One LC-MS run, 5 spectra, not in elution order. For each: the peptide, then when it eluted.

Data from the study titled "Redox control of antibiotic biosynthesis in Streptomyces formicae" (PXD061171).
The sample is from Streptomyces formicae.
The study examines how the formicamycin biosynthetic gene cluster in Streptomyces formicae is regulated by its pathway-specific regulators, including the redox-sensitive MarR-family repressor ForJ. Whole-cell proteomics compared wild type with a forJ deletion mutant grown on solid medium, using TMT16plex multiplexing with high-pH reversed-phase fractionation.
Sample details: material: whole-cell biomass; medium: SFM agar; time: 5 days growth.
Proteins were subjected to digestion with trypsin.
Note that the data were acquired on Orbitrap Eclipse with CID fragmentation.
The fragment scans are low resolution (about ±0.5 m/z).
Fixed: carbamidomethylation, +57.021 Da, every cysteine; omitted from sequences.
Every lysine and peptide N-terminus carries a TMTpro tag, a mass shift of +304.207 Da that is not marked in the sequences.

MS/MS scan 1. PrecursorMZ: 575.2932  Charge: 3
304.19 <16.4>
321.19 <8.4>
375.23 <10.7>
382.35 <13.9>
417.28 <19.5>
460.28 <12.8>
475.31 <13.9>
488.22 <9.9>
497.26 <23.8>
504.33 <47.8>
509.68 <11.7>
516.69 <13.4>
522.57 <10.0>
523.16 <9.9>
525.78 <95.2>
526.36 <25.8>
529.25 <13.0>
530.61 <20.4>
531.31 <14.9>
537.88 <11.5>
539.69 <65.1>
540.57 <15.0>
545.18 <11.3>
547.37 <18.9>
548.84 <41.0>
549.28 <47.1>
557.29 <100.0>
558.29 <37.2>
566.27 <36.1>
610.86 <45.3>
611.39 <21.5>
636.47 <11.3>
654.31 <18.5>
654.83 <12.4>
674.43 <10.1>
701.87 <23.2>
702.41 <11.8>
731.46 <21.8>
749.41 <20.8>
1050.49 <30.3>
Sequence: SEDIDEGVASLER
Match probability: 0.99
Labelled peaks:
304.19 → y2
417.28 → y3
504.33 → y4
674.43 → y6
731.46 → y7
545.18 → y10++
636.47 → b3
749.41 → b4
497.26 → b6++
1050.49 → b7
525.78 → b7++
610.86 → b9++
654.31 → b10++
557.29 → y5-H2O
566.27 → b8-H2O++
701.87 → b11-H2O++
488.22 → y9++ or b6-H2O++
558.29 → y5-H2O isotope
RT: 65.3 min

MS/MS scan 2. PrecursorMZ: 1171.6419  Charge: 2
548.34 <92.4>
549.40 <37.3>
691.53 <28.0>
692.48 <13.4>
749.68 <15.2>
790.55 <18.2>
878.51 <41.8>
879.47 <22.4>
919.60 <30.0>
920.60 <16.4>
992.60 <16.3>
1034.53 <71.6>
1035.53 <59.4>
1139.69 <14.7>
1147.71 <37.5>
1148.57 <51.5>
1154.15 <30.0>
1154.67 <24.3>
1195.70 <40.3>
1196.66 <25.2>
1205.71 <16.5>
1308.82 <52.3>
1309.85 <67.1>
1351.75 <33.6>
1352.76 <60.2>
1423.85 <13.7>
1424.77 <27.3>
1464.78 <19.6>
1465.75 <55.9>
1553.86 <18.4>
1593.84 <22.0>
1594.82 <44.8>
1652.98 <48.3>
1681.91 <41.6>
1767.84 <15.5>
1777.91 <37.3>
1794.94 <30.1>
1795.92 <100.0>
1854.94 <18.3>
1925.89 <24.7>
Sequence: LASDVEDLGFIESNPK
Match probability: 0.99
Labelled peaks:
749.68 → y4
878.51 → y5
1195.70 → y8
1308.82 → y9
1423.85 → y10
691.53 → b4
790.55 → b5
919.60 → b6
1034.53 → b7
1147.71 → b8
1351.75 → b10
1464.78 → b11
1593.84 → b12
1794.94 → b14
1777.91 → b14-NH3
548.34 → y2 or a3
692.48 → b4 isotope
879.47 → y5 isotope
920.60 → b6 isotope
1035.53 → b7 isotope
1196.66 → y8 isotope
RT: 90.0 min

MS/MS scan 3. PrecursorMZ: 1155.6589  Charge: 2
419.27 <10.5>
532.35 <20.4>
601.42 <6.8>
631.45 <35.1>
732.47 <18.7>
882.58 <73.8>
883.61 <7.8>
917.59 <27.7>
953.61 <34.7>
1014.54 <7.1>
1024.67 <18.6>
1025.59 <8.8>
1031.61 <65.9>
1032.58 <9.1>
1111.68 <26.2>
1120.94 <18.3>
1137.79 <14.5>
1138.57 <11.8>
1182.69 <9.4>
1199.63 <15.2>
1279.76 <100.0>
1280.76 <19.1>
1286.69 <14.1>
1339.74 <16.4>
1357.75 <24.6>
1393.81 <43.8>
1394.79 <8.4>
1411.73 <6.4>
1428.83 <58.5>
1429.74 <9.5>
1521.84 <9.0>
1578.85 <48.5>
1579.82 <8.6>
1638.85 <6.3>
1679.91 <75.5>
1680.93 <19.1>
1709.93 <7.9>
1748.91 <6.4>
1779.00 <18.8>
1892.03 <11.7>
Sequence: NLVTGQNPASAAPLAAELLR
Match probability: 0.99
Labelled peaks:
601.42 → y5
882.58 → y8
953.61 → y9
1024.67 → y10
1111.68 → y11
1279.76 → y13
1393.81 → y14
1521.84 → y15
1578.85 → y16
1679.91 → y17
1779.00 → y18
419.27 → b1
532.35 → b2
631.45 → b3
732.47 → b4
917.59 → b6
1031.61 → b7
1199.63 → b9
1286.69 → b10
1357.75 → b11
1428.83 → b12
1638.85 → b14
1709.93 → b15
1014.54 → b7-NH3
1339.74 → b11-H2O
1411.73 → b12-NH3
1182.69 → y12 or b9-NH3
1892.03 → y19 or b17-H2O
883.61 → y8 isotope
1025.59 → y10 isotope
1032.58 → b7 isotope
1280.76 → y13 isotope
1394.79 → y14 isotope
1429.74 → b12 isotope
1579.82 → y16 isotope
1680.93 → y17 isotope
RT: 91.7 min

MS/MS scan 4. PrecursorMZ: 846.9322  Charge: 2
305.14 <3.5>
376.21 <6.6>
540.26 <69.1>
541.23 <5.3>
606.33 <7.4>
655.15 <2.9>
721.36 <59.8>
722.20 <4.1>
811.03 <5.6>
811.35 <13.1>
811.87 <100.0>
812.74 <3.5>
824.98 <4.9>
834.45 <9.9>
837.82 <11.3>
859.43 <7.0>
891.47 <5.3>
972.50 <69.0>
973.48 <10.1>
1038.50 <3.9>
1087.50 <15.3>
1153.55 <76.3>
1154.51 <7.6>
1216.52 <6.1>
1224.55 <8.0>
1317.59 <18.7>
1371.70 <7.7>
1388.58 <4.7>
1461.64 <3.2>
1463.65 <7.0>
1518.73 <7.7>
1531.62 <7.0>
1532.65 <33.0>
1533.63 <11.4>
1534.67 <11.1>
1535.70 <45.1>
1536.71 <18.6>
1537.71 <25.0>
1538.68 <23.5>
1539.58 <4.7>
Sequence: ATEDLGFDAFFR
Match probability: 0.99
Labelled peaks:
540.26 → y4
859.43 → y7
972.50 → y8
1087.50 → y9
1216.52 → y10
1317.59 → y11
376.21 → b1
606.33 → b3
721.36 → b4
834.45 → b5
891.47 → b6
1038.50 → b7
1153.55 → b8
1224.55 → b9
1371.70 → b10
1518.73 → b11
305.14 → y2-NH3
837.82 → parent-H2O++
541.23 → y4 isotope
722.20 → b4 isotope
973.48 → y8 isotope
1154.51 → b8 isotope
RT: 94.0 min

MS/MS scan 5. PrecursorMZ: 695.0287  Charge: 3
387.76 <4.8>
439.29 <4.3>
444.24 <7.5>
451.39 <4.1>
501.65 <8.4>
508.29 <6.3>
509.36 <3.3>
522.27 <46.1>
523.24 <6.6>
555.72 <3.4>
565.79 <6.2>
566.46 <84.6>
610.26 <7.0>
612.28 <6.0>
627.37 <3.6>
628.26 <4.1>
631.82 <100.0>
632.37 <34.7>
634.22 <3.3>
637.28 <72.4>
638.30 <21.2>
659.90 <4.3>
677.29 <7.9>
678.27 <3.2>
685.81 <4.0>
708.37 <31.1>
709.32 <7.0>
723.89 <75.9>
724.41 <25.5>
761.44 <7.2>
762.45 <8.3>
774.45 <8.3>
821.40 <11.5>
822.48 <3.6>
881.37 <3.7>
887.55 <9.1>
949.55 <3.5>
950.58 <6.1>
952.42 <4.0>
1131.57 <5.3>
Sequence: AADVILDEMLADPSYR
Match probability: 0.99
Labelled peaks:
522.27 → y4
637.28 → y5
708.37 → y6
821.40 → y7
952.42 → y8
761.44 → y13++
774.45 → b5
887.55 → b6
501.65 → b7++
1131.57 → b8
566.46 → b8++
631.82 → b9++
723.89 → b11++
523.24 → y4 isotope
638.30 → y5 isotope
709.32 → y6 isotope
822.48 → y7 isotope
RT: 99.0 min